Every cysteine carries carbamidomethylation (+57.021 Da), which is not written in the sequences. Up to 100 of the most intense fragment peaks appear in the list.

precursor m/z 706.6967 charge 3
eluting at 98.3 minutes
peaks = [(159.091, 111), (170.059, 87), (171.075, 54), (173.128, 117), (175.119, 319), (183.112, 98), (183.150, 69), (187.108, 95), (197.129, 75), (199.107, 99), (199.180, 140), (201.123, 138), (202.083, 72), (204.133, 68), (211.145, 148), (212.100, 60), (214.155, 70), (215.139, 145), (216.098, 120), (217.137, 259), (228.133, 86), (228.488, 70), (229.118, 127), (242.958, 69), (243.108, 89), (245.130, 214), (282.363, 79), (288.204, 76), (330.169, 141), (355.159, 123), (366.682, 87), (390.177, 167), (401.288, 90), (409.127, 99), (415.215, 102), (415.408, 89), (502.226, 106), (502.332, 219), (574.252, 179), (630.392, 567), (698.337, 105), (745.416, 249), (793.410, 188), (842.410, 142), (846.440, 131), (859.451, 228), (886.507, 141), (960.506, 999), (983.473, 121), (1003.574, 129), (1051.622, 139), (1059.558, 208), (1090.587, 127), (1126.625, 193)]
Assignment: MLVDDIGDVTVTNDGATILR, near certain, 99%
Mods: none | Formula: C89H152N24O33S | Precursor mass error: +0.4 ppm | Bonds covered: 10 of 19 | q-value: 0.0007 | From protein: T-complex protein 1 subunit alpha (g.16497, A0A1B6G8J9) | Location: 47-66
Fragment ions: internal-VT-CO 173.128; y1 175.119; internal-VT-H2O 183.112; internal-TI-H2O 197.129; internal-VT 201.123; internal-TI 215.139; internal-TN 216.098; a2 217.137; internal-DI 229.118; b2 245.130; y2 288.204; y3 401.288; internal-DVTV 415.215; y4 502.332; b5 574.252; y6 630.392; y7 745.416; y8 859.451; y9 960.506

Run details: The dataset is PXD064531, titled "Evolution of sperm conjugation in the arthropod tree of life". Sample details: organism: Cuerna striata; material: spermatostyles (pooled from several males); extract: SDS-PAGE gel slice, in-gel tryptic digest; fraction: gel slice 2. Proteolytic enzyme: trypsin. MS/MS acquired on Orbitrap Fusion Lumos.